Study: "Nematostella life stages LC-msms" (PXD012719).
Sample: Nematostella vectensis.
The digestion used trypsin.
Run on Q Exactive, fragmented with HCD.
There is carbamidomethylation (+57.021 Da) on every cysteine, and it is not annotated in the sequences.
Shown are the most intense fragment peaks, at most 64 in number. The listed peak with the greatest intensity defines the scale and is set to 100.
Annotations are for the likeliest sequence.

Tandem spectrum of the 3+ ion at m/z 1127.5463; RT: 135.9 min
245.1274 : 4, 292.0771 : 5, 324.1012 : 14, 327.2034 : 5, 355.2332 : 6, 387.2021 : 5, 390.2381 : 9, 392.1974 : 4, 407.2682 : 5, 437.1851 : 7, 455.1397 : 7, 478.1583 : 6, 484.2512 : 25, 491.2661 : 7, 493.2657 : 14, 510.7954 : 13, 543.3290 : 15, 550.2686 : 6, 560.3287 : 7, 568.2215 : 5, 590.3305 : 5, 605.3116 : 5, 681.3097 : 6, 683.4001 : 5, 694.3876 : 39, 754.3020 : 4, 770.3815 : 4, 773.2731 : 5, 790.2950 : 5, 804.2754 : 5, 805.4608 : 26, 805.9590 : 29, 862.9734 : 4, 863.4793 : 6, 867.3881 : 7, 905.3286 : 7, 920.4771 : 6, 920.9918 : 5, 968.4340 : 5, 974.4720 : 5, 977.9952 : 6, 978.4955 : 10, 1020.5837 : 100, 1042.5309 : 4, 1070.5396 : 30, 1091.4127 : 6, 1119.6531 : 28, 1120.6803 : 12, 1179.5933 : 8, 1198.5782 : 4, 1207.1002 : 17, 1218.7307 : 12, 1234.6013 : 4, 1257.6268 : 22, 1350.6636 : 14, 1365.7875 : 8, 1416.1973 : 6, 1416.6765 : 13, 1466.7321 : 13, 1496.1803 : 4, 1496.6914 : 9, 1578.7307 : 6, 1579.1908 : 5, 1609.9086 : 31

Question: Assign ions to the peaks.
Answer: 387.2021 -> y3 | 484.2512 -> y4 | 694.3876 -> y6 | 1020.5837 -> y9 | 510.7954 -> y9^2+ | 1119.6531 -> y10 | 560.3287 -> y10^2+ | 1218.7307 -> y11 | 1365.7875 -> y12 | 683.4001 -> y12^2+ | 1609.9086 -> y14 | 805.4608 -> y14^2+ | 862.9734 -> y15^2+ | 920.4771 -> y16^2+ | 977.9952 -> y17^2+ | 1070.5396 -> y19^2+ | 390.2381 -> b3 | 550.2686 -> b4 | 245.1274 -> internal PF | 292.0771 -> internal CM | 324.1012 -> internal YC | 327.2034 -> internal PTK | 392.1974 -> internal PFF | 437.1851 -> internal LYC | 491.2661 -> internal PFFV | 590.3305 -> internal PFFVV | 805.9590 -> y14^2+ isotope | 863.4793 -> y15^2+ isotope | 978.4955 -> y17^2+ isotope

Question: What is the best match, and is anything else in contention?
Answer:
1. LLYCLWTCMGQDDDPFFVVPTKPLPPDR, near certain, 99%